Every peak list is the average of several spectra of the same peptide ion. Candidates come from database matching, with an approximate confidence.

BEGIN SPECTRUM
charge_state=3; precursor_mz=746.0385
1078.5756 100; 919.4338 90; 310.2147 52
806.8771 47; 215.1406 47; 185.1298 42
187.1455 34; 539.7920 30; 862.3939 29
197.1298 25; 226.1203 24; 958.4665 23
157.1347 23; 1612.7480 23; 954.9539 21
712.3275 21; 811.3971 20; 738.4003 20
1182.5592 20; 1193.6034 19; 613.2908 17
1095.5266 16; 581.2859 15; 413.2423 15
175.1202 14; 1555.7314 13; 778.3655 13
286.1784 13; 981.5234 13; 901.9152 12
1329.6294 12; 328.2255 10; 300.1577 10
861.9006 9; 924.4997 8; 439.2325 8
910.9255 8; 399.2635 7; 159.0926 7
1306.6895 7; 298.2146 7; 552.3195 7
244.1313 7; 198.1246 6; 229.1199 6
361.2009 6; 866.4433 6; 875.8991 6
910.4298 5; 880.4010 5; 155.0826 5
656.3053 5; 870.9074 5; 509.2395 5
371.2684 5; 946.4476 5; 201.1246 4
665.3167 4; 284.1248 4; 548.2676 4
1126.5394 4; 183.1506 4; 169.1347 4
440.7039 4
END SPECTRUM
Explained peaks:
ion	m/z
y1 +R	175.1202
y2 +W	361.2009
y4 +GY	581.2859
y5 +M	712.3275
y6 +V	811.3971
y7 +F	958.4665
y8 +H	1095.5266
y8^2	548.2676
y9 +S	1182.5592
y10 +F	1329.6294
y10^2	665.3167
y12 +PE	1555.7314
y12^2	778.3655
y13 +G	1612.7480
y13^2	806.8771
y14^2 +Q	870.9074
y15^2 +P	919.4338
y16^2 +A	954.9539
b2 +IT	215.1406
b3 +I	328.2255
b4 +A	399.2635
y14-H2O^2	861.9006
y14-NH3^2	862.3939
y15-H2O^2	910.4298
y15-NH3^2	910.9255
y16-NH3^2	946.4476
b2-H2O	197.1298
b3-H2O	310.2147
a2	187.1455
a4	371.2684
internal-GP	155.0826
internal-IA-CO	157.1347
internal-IA	185.1298
internal-PQ-CO	198.1246
internal-PQ	226.1203
internal-GPE	284.1248
internal-TIA	286.1784
internal-PQGPE	509.2395
internal-PQGPEF	656.3053
immonium W	159.0926
Sequence: ITIAPQGPEFSHFVMGYWR (confident)
Mods: none; Bond coverage: 15 of 18

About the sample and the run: Derived from Escherichia coli. The experiment used HCD for fragmentation.